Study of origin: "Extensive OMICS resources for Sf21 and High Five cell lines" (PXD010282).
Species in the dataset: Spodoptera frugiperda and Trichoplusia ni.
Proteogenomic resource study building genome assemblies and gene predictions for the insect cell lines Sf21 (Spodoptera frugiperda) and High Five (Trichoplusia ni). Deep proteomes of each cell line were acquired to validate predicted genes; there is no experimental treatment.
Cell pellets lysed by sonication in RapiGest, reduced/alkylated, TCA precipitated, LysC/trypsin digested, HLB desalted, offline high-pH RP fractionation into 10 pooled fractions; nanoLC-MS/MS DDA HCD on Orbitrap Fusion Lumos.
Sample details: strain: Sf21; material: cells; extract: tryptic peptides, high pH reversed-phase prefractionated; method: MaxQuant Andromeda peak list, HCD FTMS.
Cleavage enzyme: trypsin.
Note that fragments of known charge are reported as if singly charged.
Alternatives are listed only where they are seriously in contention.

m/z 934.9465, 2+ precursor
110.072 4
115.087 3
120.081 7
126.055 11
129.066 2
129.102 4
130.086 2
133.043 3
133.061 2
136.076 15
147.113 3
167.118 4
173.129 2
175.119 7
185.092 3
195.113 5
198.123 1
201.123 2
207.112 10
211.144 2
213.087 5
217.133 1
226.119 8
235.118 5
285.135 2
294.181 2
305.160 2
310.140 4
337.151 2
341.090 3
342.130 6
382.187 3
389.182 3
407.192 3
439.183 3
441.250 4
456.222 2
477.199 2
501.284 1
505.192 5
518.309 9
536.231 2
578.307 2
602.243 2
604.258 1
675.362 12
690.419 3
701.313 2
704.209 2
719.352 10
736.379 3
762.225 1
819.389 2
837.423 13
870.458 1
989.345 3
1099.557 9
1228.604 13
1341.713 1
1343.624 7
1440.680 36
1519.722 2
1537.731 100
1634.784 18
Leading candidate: SFPPPDEYVTW[Dioxidation]PVFR
Est. probability: 90%
Precursor mass error: +0.2 ppm | Intensity explained: 75% | Bond coverage: 10 of 14 | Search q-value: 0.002 | Residues whose order the peaks leave open: S1-F2, Y8-V9, P12-F14
Ions assigned:
imm(F)	120.081
imm(Y)	136.076
internal-PP-CO	167.118
internal-VT-CO	173.129
y1	175.119
internal-PD-CO	185.092
internal-PP	195.113
internal-VT	201.123
a2	207.112
internal-PD	213.087
y2-NH3	305.160
internal-PPD	310.140
internal-PDE	342.130
internal-PPPD	407.192
internal-PPDE	439.183
y4-NH3	501.284
internal-PDEY	505.192
y4	518.309
internal-PPPDE	536.231
internal-PPDEY	602.243
internal-PDEYV	604.258
internal-PPDEYV	701.313
y5-NH3	719.352
y5	736.379
y6	837.423
y8	1099.557
y9	1228.604
y10	1343.624
y11	1440.680
y12-H2O	1519.722
y12	1537.731
y13	1634.784